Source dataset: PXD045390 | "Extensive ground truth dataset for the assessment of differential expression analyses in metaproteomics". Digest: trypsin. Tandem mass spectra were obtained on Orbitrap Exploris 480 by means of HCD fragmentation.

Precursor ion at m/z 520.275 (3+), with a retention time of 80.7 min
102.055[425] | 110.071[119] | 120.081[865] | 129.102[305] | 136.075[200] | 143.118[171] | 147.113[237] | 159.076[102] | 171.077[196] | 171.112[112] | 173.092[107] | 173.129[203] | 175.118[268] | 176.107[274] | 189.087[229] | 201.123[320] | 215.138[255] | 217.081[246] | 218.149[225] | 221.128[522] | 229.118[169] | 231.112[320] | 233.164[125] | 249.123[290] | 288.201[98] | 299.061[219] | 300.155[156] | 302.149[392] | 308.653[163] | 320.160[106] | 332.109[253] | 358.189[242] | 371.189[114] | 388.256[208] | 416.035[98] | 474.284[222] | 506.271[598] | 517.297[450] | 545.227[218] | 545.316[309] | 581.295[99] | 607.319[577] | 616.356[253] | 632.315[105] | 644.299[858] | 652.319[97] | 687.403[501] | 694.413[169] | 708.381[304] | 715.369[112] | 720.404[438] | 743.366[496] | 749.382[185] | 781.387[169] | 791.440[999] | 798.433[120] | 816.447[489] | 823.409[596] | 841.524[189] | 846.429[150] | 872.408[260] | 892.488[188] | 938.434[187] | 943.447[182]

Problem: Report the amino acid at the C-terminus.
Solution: Lysine, symbol K.

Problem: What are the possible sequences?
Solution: TGDRDVVEAVEAVAK
Match confidence: 99%
Not ruled out: none found

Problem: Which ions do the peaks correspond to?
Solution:
102.055,E immonium
129.102,y1-H2O
147.113,y1
159.076,b2
201.123,y2-NH3
218.149,y2
300.155,VEA internal
371.189,AVEA internal
388.256,y4
517.297,y5
545.227,b5
644.299,b6
687.403,y7
715.369,a7
743.366,b7
798.433,y8-H2O
816.447,y8
872.408,b8
943.447,b9
Further peaks fit a co-eluting peptide: TDDYAWLR [z=2] - y1 175.118, b2 217.081, y2 288.201, b3 332.109, y3 474.284, y4 545.316, y5 708.381, y6 823.409, y7 938.434